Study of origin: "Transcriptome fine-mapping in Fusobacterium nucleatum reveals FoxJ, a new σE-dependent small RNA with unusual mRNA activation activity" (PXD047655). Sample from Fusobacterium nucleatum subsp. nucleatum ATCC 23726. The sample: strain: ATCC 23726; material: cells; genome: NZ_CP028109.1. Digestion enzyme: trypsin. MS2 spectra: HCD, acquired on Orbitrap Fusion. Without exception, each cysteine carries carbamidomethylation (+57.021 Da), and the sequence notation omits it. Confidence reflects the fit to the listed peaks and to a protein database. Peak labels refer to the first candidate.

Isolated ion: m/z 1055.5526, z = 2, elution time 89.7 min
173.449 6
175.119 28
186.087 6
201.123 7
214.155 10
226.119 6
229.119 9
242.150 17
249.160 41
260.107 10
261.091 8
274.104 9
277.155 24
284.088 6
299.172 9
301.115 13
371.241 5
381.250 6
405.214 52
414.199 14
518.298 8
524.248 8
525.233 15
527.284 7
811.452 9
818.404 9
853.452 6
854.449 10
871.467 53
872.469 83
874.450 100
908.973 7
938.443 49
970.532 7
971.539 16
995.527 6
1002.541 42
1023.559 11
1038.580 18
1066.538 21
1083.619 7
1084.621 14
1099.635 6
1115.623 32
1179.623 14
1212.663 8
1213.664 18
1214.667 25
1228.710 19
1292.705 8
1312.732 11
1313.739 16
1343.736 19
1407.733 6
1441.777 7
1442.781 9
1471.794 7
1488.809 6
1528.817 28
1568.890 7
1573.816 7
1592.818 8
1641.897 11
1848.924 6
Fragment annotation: y1 175.119, y7 938.443, y8 1066.538, y9 1179.623, y10 1292.705, y11 1407.733, y13 1592.818, y14(2+) 853.452, b2 277.155, b3 405.214, b4 518.298, b7 818.404, y3-64 371.241, y8-64 1002.541, y9-64 1115.623, y10-64 1228.710, y11-64 1343.736, y12-64 1471.794, y14-64 1641.897, y15-17(2+) 908.973, b13-18 1528.817, a2 249.160, prec-64(2+) 1023.559, internal QLG 299.172, internal GQD 301.115, internal LGQD 414.199
Rank 1: YIQLGQDIIKPYNEM(+15.99)IR (prob. 0.99)
Mods: oxidation on M15
Monoisotopic mass: 2109.0929 Da
Precursor mass error: -1.0 ppm
Share of listed intensity explained: 46%
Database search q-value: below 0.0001
Source protein: Autotransporter beta-domain protein (HMPREF0397_1283, D5RDJ8)
Neutral mass: 2109.091 Da
Order not shown by the fragments: Y1-I2, G5-Q6, P11-I16